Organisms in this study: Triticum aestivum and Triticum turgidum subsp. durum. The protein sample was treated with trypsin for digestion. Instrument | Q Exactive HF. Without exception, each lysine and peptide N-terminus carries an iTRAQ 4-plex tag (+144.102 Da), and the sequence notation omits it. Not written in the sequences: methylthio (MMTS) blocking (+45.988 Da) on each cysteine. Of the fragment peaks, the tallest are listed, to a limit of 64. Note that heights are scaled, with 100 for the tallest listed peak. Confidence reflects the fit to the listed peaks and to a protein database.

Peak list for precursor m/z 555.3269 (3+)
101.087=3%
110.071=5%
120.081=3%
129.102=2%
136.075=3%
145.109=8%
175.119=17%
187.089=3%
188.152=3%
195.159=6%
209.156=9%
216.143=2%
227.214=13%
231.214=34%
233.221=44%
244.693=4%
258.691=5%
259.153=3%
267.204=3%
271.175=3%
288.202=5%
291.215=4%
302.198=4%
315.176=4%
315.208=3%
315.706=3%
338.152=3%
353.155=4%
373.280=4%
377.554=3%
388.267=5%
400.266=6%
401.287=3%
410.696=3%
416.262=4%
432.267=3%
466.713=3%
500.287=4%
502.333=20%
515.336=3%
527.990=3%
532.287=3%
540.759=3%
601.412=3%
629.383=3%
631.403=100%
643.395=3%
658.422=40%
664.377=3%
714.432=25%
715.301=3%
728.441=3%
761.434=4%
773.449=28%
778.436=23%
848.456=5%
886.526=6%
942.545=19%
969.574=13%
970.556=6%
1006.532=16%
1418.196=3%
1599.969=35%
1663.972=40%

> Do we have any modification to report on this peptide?
Yes, modified as follows: oxidation on M4.

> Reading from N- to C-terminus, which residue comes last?
Arginine [R].

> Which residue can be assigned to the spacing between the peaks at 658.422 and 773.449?
The gap comes to 115.027. The residue that fits is aspartate (D), residue mass 115.027.

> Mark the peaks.
175.119 y1
288.202 y2
401.287 y3
502.333 y4
658.422 y6
773.449 y7
886.526 y8
209.156 b1(2+)
258.691 b2(2+)
631.403 b3
778.436 b4
532.287 b7(2+)
271.175 y2-NH3
969.574 y9-CH4SO
942.545 b6-CH4SO
1663.972 precursor
145.109 whole tag

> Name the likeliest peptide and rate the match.
KVDM(ox)LDGVTILR
How sure: high

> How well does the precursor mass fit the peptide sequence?
The deviation from the calculated m/z of 555.3267 is +0.4 ppm.